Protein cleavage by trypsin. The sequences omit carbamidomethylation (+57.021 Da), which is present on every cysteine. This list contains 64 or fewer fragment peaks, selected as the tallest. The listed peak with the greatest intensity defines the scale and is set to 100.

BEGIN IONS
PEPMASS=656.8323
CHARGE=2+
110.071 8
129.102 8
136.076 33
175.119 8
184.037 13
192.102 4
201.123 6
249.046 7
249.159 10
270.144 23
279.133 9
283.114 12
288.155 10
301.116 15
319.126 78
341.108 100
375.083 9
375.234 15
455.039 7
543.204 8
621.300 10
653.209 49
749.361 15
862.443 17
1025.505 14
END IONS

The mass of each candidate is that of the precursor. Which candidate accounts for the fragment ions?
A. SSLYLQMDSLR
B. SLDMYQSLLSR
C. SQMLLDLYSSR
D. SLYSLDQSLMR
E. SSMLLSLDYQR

A, i.e. SSLYLQMDSLR.

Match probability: 99%
Peaks accounted for:
| m/z | ion |
|---|---|
| 136.076 | immonium Y |
| 175.119 | y1 |
| 270.144 | b3-18 |
| 288.155 | b3 |
| 375.234 | y3 |
| 621.300 | y5 |
| 749.361 | y6 |
| 862.443 | y7 |
| 1025.505 | y8 |